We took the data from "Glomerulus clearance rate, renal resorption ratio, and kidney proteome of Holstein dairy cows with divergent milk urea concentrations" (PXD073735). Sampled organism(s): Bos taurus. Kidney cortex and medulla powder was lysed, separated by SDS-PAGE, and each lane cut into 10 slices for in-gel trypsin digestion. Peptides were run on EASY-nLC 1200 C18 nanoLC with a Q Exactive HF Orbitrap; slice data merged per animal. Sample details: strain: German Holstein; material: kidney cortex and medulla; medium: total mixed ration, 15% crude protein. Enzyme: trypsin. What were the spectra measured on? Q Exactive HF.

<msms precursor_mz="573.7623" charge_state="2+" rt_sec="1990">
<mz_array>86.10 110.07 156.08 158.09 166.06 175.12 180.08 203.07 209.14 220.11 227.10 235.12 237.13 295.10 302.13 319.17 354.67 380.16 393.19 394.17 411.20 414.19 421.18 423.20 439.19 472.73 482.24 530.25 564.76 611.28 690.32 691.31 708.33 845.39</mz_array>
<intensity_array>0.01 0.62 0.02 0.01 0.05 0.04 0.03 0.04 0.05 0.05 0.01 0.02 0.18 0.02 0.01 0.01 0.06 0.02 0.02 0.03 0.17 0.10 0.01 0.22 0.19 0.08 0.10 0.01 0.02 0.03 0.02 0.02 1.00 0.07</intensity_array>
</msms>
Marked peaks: 110.07 -> immonium H | 158.09 -> y1-17 | 175.12 -> y1 | 203.07 -> b2 | 209.14 -> int(VH-28) | 227.10 -> int(PE) | 235.12 -> int(HP) | 237.13 -> int(VH) | 302.13 -> b3 | 319.17 -> y3 | 354.67 -> y6^2 | 411.20 -> a4 | 414.19 -> y7-18^2 | 421.18 -> b4-18 | 423.20 -> y7^2 | 439.19 -> b4 | 472.73 -> y8^2 | 482.24 -> y4 | 530.25 -> y9^2 | 564.76 -> parent-18^2 | 611.28 -> y5 | 690.32 -> y6-18 | 691.31 -> y6-17 | 708.33 -> y6 | 845.39 -> y7
Match: SDVHPEYGSR, firm, 99%
Modifications: none
Formula: C48H71N15O18
Calculated monoisotopic mass: 1145.5102 Da
Explained intensity: 93%
Bond coverage: 8 of 9
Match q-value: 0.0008
Protein match: Catalase (CAT, P00432)
Organism: Bos taurus
Measured neutral mass: 1145.510 Da
Peptide ends: one end was not made by the enzyme
Order not shown by the fragments: G8-S9